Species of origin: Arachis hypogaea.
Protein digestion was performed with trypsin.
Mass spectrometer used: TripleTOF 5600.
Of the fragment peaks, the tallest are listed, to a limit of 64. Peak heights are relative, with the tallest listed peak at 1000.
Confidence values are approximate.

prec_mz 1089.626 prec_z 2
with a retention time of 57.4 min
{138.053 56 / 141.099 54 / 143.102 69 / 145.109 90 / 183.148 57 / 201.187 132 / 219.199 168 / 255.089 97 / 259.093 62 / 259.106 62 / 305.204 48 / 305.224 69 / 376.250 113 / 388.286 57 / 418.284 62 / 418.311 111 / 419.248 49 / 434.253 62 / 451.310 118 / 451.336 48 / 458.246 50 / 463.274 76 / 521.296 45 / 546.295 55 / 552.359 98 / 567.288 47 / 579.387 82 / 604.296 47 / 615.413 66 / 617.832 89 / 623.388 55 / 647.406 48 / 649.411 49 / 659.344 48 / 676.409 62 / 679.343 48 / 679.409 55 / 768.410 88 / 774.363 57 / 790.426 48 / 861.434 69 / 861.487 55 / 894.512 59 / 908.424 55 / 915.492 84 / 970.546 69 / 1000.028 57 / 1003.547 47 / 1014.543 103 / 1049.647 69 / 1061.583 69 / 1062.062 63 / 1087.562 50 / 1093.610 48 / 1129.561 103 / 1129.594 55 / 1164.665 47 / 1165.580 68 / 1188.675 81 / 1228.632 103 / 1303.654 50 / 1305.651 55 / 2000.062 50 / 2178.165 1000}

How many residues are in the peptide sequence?
It contains 15 residues.

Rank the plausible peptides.
[+304.2054]-ASFSAFVDVLTLATK[+304.2054] 99%

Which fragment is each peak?
376.250 b1
451.310 y1
463.274 b2
552.359 y2
623.388 y9-H2O++
768.410 b5
915.492 b6
1014.543 b7
1129.594 b8
1228.632 b9

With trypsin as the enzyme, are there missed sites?
None present.

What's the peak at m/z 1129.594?
m/z 1129.594 is assigned as b8, that is, the first 8 residues (ASFSAFVD), charge 1+.